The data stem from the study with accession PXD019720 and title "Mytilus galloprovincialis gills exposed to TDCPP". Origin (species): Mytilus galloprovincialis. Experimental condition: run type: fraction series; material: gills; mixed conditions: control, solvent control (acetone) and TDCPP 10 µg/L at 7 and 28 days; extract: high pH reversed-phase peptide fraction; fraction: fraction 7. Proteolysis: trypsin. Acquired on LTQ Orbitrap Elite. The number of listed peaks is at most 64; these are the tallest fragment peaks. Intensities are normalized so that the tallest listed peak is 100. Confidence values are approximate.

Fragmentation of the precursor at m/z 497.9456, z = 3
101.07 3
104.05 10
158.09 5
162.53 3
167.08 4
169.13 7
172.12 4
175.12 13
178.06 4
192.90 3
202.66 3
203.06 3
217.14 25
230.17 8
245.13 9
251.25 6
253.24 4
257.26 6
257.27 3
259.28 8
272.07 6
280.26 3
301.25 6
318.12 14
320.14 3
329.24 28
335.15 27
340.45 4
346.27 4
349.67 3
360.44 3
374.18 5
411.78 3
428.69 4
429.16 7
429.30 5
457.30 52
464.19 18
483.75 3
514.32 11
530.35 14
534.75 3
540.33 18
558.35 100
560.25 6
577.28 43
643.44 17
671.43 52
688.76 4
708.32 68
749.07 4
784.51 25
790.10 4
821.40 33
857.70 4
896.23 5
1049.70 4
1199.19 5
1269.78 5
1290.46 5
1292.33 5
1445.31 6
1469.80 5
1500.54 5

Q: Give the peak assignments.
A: {"175.12": "y1", "335.15": "y2", "464.19": "y3", "577.28": "y4", "708.32": "y5", "821.40": "y6", "329.24": "b1", "457.30": "b2", "558.35": "b3", "671.43": "b4", "784.51": "b5", "158.09": "y1-NH3", "318.12": "y2-NH3", "560.25": "y4-NH3", "540.33": "b3-H2O", "301.25": "a1", "429.30": "a2", "530.35": "a3", "643.44": "a4", "217.14": "int. LM-CO", "245.13": "int. LM", "374.18": "int. MIE", "101.07": "immonium Q", "104.05": "immonium M", "230.17": "cleaved tag"}

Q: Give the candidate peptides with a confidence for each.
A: (+229.16)-VQTLLMIEC(+57.02)R
Certainty: high, 99%

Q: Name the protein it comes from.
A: Sodium/potassium-transporting ATPase subunit beta (MGAL_10B069418, A0A8B6G2E0), residues 279 to 288.

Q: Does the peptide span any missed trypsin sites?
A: No site was missed.

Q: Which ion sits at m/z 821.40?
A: At m/z 821.40 the ion is y6, which denotes the last 6 residues (LMIECR), charge 1+.

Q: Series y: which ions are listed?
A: y1, y2, y3, y4, y5 and y6.